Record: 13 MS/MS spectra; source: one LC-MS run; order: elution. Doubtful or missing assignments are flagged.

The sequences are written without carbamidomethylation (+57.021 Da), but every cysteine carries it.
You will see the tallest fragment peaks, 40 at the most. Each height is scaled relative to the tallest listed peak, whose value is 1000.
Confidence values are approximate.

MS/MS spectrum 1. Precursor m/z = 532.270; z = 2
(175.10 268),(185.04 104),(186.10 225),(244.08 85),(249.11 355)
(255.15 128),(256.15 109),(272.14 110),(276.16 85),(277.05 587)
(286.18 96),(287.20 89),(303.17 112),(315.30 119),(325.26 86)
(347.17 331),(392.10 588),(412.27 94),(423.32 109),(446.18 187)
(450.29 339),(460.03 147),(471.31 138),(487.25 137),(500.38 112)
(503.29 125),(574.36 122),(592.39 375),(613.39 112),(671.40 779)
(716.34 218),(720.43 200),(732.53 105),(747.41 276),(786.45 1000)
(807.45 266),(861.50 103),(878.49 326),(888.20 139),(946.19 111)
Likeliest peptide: FEDPQVATR isolated at M+1 - 0.99
Ion assignments:
(175.10 268) y1,(185.04 104) n/a,(186.10 225) n/a,(244.08 85) n/a,(249.11 355) a2
(255.15 128) n/a,(256.15 109) n/a,(272.14 110) n/a,(276.16 85) y2,(277.05 587) b2
(286.18 96) n/a,(287.20 89) n/a,(303.17 112) n/a,(315.30 119) n/a,(325.26 86) n/a
(347.17 331) y3,(392.10 588) b3,(412.27 94) n/a,(423.32 109) n/a,(446.18 187) y4
(450.29 339) n/a,(460.03 147) n/a,(471.31 138) n/a,(487.25 137) n/a,(500.38 112) n/a
(503.29 125) n/a,(574.36 122) y5,(592.39 375) n/a,(613.39 112) n/a,(671.40 779) y6
(716.34 218) b6,(720.43 200) n/a,(732.53 105) n/a,(747.41 276) n/a,(786.45 1000) y7
(807.45 266) n/a,(861.50 103) n/a,(878.49 326) n/a,(888.20 139) n/a,(946.19 111) n/a

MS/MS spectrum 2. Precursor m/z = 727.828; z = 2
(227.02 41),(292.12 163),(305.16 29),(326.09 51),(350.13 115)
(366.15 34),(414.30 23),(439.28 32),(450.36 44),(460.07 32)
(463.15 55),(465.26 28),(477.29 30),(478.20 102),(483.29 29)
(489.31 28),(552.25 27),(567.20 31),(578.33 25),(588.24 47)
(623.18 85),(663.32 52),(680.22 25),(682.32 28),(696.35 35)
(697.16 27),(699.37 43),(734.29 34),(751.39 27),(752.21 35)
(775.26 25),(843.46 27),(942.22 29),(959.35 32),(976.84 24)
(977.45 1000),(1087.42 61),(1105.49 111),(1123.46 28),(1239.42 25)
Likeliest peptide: SVYQPQ(deam)QCMNAK - 0.60; SVYQPQQ(deam)CMNAK - 0.40
The doubt is over which residue is modified.
Ion assignments, assuming the first:
(227.02 41) n/a,(292.12 163) n/a,(305.16 29) n/a,(326.09 51) n/a,(350.13 115) b3
(366.15 34) n/a,(414.30 23) n/a,(439.28 32) n/a,(450.36 44) n/a,(460.07 32) n/a
(463.15 55) y4,(465.26 28) n/a,(477.29 30) n/a,(478.20 102) b4,(483.29 29) n/a
(489.31 28) y8^2,(552.25 27) n/a,(567.20 31) n/a,(578.33 25) n/a,(588.24 47) n/a
(623.18 85) y5,(663.32 52) n/a,(680.22 25) n/a,(682.32 28) n/a,(696.35 35) n/a
(697.16 27) n/a,(699.37 43) n/a,(734.29 34) y6-NH3,(751.39 27) y6,(752.21 35) n/a
(775.26 25) n/a,(843.46 27) n/a,(942.22 29) n/a,(959.35 32) y8-H2O,(976.84 24) n/a
(977.45 1000) y8,(1087.42 61) y9-H2O,(1105.49 111) y9,(1123.46 28) b9,(1239.42 25) n/a

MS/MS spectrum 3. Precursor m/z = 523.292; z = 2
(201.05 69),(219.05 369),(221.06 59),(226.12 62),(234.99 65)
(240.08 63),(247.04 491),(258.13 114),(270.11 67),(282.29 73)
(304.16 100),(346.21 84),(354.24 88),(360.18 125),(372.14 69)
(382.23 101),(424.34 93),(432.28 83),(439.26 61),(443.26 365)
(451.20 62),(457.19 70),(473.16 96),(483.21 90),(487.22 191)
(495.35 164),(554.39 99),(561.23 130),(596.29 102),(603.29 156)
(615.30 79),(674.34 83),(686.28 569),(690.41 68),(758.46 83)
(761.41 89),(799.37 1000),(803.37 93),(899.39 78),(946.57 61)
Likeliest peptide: VFLNQ(deam)PAQK - 0.55; VFLN(deam)QPAQK - 0.40
The doubt is over which residue is modified.
Ion assignments, assuming the first:
(201.05 69) n/a,(219.05 369) a2,(221.06 59) n/a,(226.12 62) n/a,(234.99 65) n/a
(240.08 63) n/a,(247.04 491) b2,(258.13 114) y2-NH3,(270.11 67) n/a,(282.29 73) n/a
(304.16 100) n/a,(346.21 84) y3,(354.24 88) n/a,(360.18 125) b3,(372.14 69) n/a
(382.23 101) n/a,(424.34 93) n/a,(432.28 83) n/a,(439.26 61) n/a,(443.26 365) y4
(451.20 62) n/a,(457.19 70) b4-NH3,(473.16 96) n/a,(483.21 90) n/a,(487.22 191) n/a
(495.35 164) n/a,(554.39 99) n/a,(561.23 130) n/a,(596.29 102) n/a,(603.29 156) b5
(615.30 79) n/a,(674.34 83) n/a,(686.28 569) y6,(690.41 68) n/a,(758.46 83) n/a
(761.41 89) n/a,(799.37 1000) y7,(803.37 93) n/a,(899.39 78) b8,(946.57 61) y8

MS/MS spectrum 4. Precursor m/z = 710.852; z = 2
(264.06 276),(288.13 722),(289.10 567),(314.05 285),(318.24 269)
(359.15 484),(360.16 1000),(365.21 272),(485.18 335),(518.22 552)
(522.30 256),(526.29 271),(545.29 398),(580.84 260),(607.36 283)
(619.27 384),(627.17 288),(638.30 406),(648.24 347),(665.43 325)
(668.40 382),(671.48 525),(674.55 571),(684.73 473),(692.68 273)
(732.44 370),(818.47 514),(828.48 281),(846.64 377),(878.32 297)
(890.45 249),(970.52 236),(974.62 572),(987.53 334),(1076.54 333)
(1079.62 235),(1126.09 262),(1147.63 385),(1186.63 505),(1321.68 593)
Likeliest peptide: VGSTTENITQ(deam)DVR - 0.98
Ion assignments:
(264.06 276) n/a,(288.13 722) n/a,(289.10 567) n/a,(314.05 285) n/a,(318.24 269) n/a
(359.15 484) n/a,(360.16 1000) n/a,(365.21 272) n/a,(485.18 335) n/a,(518.22 552) y4
(522.30 256) n/a,(526.29 271) n/a,(545.29 398) n/a,(580.84 260) n/a,(607.36 283) n/a
(619.27 384) y5,(627.17 288) n/a,(638.30 406) n/a,(648.24 347) n/a,(665.43 325) n/a
(668.40 382) n/a,(671.48 525) n/a,(674.55 571) n/a,(684.73 473) n/a,(692.68 273) n/a
(732.44 370) y6,(818.47 514) n/a,(828.48 281) y7-H2O,(846.64 377) y7,(878.32 297) n/a
(890.45 249) n/a,(970.52 236) n/a,(974.62 572) n/a,(987.53 334) n/a,(1076.54 333) y9
(1079.62 235) n/a,(1126.09 262) n/a,(1147.63 385) b11,(1186.63 505) n/a,(1321.68 593) y12

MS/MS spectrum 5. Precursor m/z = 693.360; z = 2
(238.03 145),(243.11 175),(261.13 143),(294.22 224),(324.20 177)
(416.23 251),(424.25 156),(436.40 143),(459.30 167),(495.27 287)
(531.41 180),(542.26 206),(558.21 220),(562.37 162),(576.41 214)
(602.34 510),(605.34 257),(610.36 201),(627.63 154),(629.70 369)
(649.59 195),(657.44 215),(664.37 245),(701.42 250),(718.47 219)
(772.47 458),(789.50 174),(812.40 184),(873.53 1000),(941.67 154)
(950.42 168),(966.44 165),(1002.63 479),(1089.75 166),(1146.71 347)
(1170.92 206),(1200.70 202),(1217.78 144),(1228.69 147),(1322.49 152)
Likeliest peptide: APAGSETAVAN(deam)AVAR - 0.98
Ion assignments:
(238.03 145) n/a,(243.11 175) n/a,(261.13 143) n/a,(294.22 224) n/a,(324.20 177) n/a
(416.23 251) y4,(424.25 156) n/a,(436.40 143) n/a,(459.30 167) n/a,(495.27 287) b6-H2O
(531.41 180) y5,(542.26 206) n/a,(558.21 220) n/a,(562.37 162) n/a,(576.41 214) n/a
(602.34 510) y6,(605.34 257) n/a,(610.36 201) n/a,(627.63 154) n/a,(629.70 369) n/a
(649.59 195) n/a,(657.44 215) n/a,(664.37 245) n/a,(701.42 250) y7,(718.47 219) n/a
(772.47 458) y8,(789.50 174) n/a,(812.40 184) n/a,(873.53 1000) y9,(941.67 154) n/a
(950.42 168) n/a,(966.44 165) n/a,(1002.63 479) y10,(1089.75 166) y11,(1146.71 347) y12
(1170.92 206) n/a,(1200.70 202) y13-NH3,(1217.78 144) y13,(1228.69 147) n/a,(1322.49 152) n/a

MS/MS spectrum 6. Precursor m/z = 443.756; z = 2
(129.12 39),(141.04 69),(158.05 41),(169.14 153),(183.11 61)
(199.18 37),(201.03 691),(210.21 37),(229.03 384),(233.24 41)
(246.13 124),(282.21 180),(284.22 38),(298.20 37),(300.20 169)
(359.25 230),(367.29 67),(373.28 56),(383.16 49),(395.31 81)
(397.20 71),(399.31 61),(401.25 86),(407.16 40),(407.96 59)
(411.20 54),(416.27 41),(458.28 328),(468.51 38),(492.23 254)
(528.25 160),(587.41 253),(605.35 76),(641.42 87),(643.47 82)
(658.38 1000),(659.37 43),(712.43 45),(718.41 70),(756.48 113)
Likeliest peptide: unknown

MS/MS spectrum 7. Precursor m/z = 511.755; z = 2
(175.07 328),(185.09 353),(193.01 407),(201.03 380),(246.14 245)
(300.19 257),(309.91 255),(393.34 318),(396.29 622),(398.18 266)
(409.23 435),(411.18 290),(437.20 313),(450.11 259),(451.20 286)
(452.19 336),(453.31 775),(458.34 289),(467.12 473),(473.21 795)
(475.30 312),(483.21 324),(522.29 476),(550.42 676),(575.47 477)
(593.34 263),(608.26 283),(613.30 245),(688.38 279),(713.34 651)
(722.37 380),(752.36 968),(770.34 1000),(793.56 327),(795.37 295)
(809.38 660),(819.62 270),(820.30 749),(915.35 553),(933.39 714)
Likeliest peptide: Q(deam)GHILYGYA - 0.90
Ion assignments:
(175.07 328) n/a,(185.09 353) n/a,(193.01 407) n/a,(201.03 380) n/a,(246.14 245) n/a
(300.19 257) n/a,(309.91 255) n/a,(393.34 318) n/a,(396.29 622) n/a,(398.18 266) n/a
(409.23 435) n/a,(411.18 290) n/a,(437.20 313) b4,(450.11 259) n/a,(451.20 286) n/a
(452.19 336) n/a,(453.31 775) n/a,(458.34 289) b8-H2O^2,(467.12 473) n/a,(473.21 795) y4
(475.30 312) n/a,(483.21 324) n/a,(522.29 476) n/a,(550.42 676) b5,(575.47 477) n/a
(593.34 263) n/a,(608.26 283) n/a,(613.30 245) n/a,(688.38 279) n/a,(713.34 651) b6
(722.37 380) n/a,(752.36 968) b7-H2O,(770.34 1000) b7,(793.56 327) n/a,(795.37 295) n/a
(809.38 660) n/a,(819.62 270) n/a,(820.30 749) n/a,(915.35 553) n/a,(933.39 714) b8

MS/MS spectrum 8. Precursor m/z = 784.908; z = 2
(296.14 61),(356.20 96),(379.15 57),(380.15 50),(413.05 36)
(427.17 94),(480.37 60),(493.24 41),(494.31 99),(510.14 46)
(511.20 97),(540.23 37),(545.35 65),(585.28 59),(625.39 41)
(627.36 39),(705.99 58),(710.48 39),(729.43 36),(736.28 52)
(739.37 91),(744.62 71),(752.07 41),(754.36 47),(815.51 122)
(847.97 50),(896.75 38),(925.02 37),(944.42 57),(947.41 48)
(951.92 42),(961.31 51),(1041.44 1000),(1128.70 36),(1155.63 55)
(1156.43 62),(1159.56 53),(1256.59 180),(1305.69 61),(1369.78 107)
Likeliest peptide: QAITNPQ(deam)STFYAVK - 0.99
Ion assignments:
(296.14 61) b3-NH3,(356.20 96) n/a,(379.15 57) n/a,(380.15 50) n/a,(413.05 36) n/a
(427.17 94) n/a,(480.37 60) y4,(493.24 41) n/a,(494.31 99) n/a,(510.14 46) n/a
(511.20 97) b5-NH3,(540.23 37) n/a,(545.35 65) n/a,(585.28 59) n/a,(625.39 41) b6
(627.36 39) y5,(705.99 58) n/a,(710.48 39) y6-H2O,(729.43 36) n/a,(736.28 52) n/a
(739.37 91) n/a,(744.62 71) n/a,(752.07 41) n/a,(754.36 47) b7,(815.51 122) y7
(847.97 50) n/a,(896.75 38) n/a,(925.02 37) n/a,(944.42 57) y8,(947.41 48) n/a
(951.92 42) n/a,(961.31 51) n/a,(1041.44 1000) y9,(1128.70 36) n/a,(1155.63 55) y10
(1156.43 62) n/a,(1159.56 53) n/a,(1256.59 180) y11,(1305.69 61) b12-H2O,(1369.78 107) y12

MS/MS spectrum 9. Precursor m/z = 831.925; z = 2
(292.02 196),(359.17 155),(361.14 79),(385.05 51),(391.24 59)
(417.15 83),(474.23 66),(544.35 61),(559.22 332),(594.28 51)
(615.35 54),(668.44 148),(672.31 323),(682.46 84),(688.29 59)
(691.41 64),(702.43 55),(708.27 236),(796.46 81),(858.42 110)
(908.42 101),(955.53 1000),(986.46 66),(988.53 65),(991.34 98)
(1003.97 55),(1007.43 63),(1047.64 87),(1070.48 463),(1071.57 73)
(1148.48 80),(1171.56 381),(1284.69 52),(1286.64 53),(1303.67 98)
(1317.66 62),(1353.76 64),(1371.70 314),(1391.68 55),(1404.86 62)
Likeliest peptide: YQSLTDPSVLGE(me)SPR - 0.90
Ion assignments:
(292.02 196) b2,(359.17 155) y3,(361.14 79) b3-H2O,(385.05 51) n/a,(391.24 59) n/a
(417.15 83) n/a,(474.23 66) b4-H2O,(544.35 61) n/a,(559.22 332) y5,(594.28 51) n/a
(615.35 54) n/a,(668.44 148) n/a,(672.31 323) y6,(682.46 84) n/a,(688.29 59) n/a
(691.41 64) b6-NH3,(702.43 55) n/a,(708.27 236) b6,(796.46 81) n/a,(858.42 110) y8
(908.42 101) n/a,(955.53 1000) y9,(986.46 66) n/a,(988.53 65) n/a,(991.34 98) b9
(1003.97 55) n/a,(1007.43 63) n/a,(1047.64 87) n/a,(1070.48 463) y10,(1071.57 73) y10+i
(1148.48 80) n/a,(1171.56 381) y11,(1284.69 52) y12,(1286.64 53) b12-H2O,(1303.67 98) n/a
(1317.66 62) n/a,(1353.76 64) y13-H2O,(1371.70 314) y13,(1391.68 55) b13,(1404.86 62) n/a

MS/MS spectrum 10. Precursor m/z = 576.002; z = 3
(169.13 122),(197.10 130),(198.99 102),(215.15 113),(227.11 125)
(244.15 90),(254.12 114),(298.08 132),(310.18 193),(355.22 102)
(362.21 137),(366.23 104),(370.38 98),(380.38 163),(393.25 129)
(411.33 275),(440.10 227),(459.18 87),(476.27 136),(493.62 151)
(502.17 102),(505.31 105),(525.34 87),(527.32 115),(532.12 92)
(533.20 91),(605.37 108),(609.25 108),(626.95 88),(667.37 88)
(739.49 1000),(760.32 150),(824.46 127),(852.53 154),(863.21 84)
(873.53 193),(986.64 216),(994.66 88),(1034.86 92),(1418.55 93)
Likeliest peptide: DASLHHVILPDAVLPK isolated at M+1 - 0.90
Ion assignments:
(169.13 122) b2-H2O,(197.10 130) n/a,(198.99 102) n/a,(215.15 113) n/a,(227.11 125) y2-NH3
(244.15 90) y2,(254.12 114) n/a,(298.08 132) n/a,(310.18 193) n/a,(355.22 102) n/a
(362.21 137) b10^3,(366.23 104) n/a,(370.38 98) y7^2,(380.38 163) n/a,(393.25 129) n/a
(411.33 275) n/a,(440.10 227) n/a,(459.18 87) n/a,(476.27 136) n/a,(493.62 151) b9^2
(502.17 102) n/a,(505.31 105) n/a,(525.34 87) n/a,(527.32 115) y5,(532.12 92) n/a
(533.20 91) n/a,(605.37 108) n/a,(609.25 108) n/a,(626.95 88) n/a,(667.37 88) n/a
(739.49 1000) y7,(760.32 150) b7,(824.46 127) n/a,(852.53 154) y8,(863.21 84) n/a
(873.53 193) b8,(986.64 216) b9,(994.66 88) n/a,(1034.86 92) n/a,(1418.55 93) n/a

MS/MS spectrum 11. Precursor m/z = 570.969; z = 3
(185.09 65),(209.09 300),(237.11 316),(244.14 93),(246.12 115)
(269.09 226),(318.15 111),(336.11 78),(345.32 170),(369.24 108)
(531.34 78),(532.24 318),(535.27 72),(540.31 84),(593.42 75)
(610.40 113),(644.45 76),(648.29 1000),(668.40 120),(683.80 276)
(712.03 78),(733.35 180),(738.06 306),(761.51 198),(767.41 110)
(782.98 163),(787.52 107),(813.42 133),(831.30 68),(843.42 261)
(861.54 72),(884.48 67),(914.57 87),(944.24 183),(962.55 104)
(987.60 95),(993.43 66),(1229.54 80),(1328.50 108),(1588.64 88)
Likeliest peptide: HVVFGQVLEGYDVVK with a sodium ion in place of a proton (+21.982 Da); the site is not settled - 0.90
Ion assignments:
(185.09 65) n/a,(209.09 300) a2,(237.11 316) b2,(244.14 93) n/a,(246.12 115) y2
(269.09 226) n/a,(318.15 111) b3-H2O,(336.11 78) b3,(345.32 170) y3,(369.24 108) n/a
(531.34 78) n/a,(532.24 318) n/a,(535.27 72) n/a,(540.31 84) b5,(593.42 75) n/a
(610.40 113) n/a,(644.45 76) n/a,(648.29 1000) n/a,(668.40 120) b6,(683.80 276) b12^2
(712.03 78) n/a,(733.35 180) b13^2,(738.06 306) y13^2,(761.51 198) n/a,(767.41 110) b7
(782.98 163) b14^2,(787.52 107) y14^2,(813.42 133) y7-H2O,(831.30 68) y7,(843.42 261) n/a
(861.54 72) n/a,(884.48 67) n/a,(914.57 87) n/a,(944.24 183) y8,(962.55 104) n/a
(987.60 95) n/a,(993.43 66) n/a,(1229.54 80) b11,(1328.50 108) n/a,(1588.64 88) n/a

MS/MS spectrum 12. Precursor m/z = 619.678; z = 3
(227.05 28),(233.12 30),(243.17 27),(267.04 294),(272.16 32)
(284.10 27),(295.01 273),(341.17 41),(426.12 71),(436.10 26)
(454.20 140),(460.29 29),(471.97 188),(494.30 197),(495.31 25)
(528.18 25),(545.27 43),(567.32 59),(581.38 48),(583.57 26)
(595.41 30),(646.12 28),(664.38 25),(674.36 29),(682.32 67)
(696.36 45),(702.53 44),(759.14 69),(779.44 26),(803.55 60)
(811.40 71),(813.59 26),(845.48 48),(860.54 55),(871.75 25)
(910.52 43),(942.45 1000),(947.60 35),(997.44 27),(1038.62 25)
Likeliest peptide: GGPQ(deam)LLEDVSGPLVPLHK - 0.95
Ion assignments:
(227.05 28) n/a,(233.12 30) n/a,(243.17 27) n/a,(267.04 294) y2-NH3,(272.16 32) n/a
(284.10 27) y2,(295.01 273) n/a,(341.17 41) b4,(426.12 71) n/a,(436.10 26) n/a
(454.20 140) b5,(460.29 29) n/a,(471.97 188) n/a,(494.30 197) y4,(495.31 25) y4+i
(528.18 25) n/a,(545.27 43) n/a,(567.32 59) b6,(581.38 48) y11^2,(583.57 26) n/a
(595.41 30) n/a,(646.12 28) n/a,(664.38 25) n/a,(674.36 29) n/a,(682.32 67) b14^2
(696.36 45) b7,(702.53 44) y13^2,(759.14 69) y14^2,(779.44 26) n/a,(803.55 60) y7
(811.40 71) b8,(813.59 26) n/a,(845.48 48) n/a,(860.54 55) y8,(871.75 25) n/a
(910.52 43) b9,(942.45 1000) n/a,(947.60 35) y9,(997.44 27) b10,(1038.62 25) n/a

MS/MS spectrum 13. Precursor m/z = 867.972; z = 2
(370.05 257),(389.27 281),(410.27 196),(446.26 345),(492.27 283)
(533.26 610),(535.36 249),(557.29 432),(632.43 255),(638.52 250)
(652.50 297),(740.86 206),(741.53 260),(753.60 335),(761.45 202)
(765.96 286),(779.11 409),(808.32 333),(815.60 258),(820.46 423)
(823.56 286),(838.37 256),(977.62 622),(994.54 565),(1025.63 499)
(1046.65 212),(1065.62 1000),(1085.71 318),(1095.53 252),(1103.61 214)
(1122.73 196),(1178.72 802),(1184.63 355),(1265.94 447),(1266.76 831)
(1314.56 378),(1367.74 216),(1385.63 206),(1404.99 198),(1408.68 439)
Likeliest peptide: NIVE(me)SLANTFVSGLEK - 0.90
Ion assignments:
(370.05 257) n/a,(389.27 281) y3,(410.27 196) n/a,(446.26 345) y4,(492.27 283) n/a
(533.26 610) y5,(535.36 249) n/a,(557.29 432) b5,(632.43 255) y6,(638.52 250) n/a
(652.50 297) b6-H2O,(740.86 206) n/a,(741.53 260) b7,(753.60 335) n/a,(761.45 202) y7-H2O
(765.96 286) n/a,(779.11 409) n/a,(808.32 333) n/a,(815.60 258) n/a,(820.46 423) n/a
(823.56 286) n/a,(838.37 256) b8-NH3,(977.62 622) n/a,(994.54 565) y9,(1025.63 499) n/a
(1046.65 212) n/a,(1065.62 1000) y10,(1085.71 318) n/a,(1095.53 252) n/a,(1103.61 214) b10
(1122.73 196) n/a,(1178.72 802) y11,(1184.63 355) b11-H2O,(1265.94 447) n/a,(1266.76 831) n/a
(1314.56 378) n/a,(1367.74 216) n/a,(1385.63 206) n/a,(1404.99 198) n/a,(1408.68 439) y13

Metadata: Sampled organism(s): Leishmania donovani. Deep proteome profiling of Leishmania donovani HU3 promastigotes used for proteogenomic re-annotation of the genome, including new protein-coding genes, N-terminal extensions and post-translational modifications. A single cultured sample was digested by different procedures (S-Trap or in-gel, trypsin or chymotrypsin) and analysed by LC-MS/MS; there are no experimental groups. Experimental condition: strain: HU3; material: promastigote cells; time: mid-logarithmic growth phase; medium: RPMI with 10% fetal bovine serum and hemin. Enzymatic digestion was performed using trypsin. Instrument of acquisition: LTQ Orbitrap Velos. Fragment m/z values are accurate only to about 0.5.